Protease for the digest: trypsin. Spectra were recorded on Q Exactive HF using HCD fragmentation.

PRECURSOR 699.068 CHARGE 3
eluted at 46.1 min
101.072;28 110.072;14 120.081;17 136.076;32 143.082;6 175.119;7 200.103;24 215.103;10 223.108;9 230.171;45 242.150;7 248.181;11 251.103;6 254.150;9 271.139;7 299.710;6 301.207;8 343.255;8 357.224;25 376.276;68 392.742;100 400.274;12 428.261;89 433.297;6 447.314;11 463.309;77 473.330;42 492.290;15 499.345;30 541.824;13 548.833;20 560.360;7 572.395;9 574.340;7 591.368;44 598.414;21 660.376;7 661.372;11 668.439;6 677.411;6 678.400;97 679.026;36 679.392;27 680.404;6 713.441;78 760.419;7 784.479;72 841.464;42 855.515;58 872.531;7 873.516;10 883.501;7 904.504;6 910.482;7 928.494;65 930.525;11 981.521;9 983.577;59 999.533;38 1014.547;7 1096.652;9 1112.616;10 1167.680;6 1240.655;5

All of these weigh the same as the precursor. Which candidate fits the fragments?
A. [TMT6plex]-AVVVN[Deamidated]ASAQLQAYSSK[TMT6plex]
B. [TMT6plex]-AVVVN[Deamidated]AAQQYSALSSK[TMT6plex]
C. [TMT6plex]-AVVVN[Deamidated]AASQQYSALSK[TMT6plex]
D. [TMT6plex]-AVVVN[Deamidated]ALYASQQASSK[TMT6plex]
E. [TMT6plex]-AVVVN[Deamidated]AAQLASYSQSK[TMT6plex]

E, namely [TMT6plex]-AVVVN[Deamidated]AAQLASYSQSK[TMT6plex]. Match counts for b and y ions: 8 for A, 12 for B, 10 for C, 8 for D and 17 for E.

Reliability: secure
Fragment annotation:
101.072	imm. Q
136.076	imm. Y
143.082	int(AA)
200.103	int(AQ)
215.103	int(VN[Deamidated])
223.108	int(SY-28)
230.171	intact tag
242.150	int(QL)
251.103	int(SY)
271.139	int(AAQ)
301.207	b1
376.276	y1
400.274	b2
463.309	y2
499.345	b3
574.340	y3-17
591.368	y3
598.414	b4
661.372	y4-17
678.400	y4
713.441	b5
784.479	b6
841.464	y5
855.515	b7
910.482	y6-18
928.494	y6
981.521	y7-18
983.577	b8
999.533	y7
1096.652	b9
1112.616	y8